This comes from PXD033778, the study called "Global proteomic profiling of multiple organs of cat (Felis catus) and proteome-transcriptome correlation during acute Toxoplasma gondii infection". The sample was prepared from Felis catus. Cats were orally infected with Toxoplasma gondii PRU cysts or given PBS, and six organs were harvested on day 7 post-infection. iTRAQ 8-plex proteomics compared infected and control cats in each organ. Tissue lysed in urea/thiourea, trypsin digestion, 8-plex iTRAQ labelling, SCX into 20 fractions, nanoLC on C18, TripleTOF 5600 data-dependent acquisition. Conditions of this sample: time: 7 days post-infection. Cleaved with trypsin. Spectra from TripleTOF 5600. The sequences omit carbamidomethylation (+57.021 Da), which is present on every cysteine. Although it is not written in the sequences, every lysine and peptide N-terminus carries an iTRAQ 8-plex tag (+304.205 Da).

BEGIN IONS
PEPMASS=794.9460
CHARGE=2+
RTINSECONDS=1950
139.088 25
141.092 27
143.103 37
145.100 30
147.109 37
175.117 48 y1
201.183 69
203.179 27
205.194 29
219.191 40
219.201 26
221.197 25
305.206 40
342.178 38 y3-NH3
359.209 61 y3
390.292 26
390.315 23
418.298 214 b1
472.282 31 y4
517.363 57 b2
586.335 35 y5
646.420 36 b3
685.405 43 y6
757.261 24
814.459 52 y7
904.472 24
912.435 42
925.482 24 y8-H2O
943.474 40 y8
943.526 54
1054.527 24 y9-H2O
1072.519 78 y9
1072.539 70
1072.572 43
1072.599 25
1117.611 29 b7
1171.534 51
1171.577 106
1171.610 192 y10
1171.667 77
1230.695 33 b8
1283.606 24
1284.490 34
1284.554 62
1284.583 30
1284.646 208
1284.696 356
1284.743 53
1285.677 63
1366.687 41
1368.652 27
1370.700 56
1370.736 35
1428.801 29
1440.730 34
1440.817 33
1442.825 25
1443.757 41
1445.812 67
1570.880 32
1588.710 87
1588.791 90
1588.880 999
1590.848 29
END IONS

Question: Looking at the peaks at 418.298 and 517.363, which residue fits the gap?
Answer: Subtraction gives 99.065, which matches the residue mass of valine (V) (99.068).

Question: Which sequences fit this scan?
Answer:
1. LVEEEVNLPSR (99%)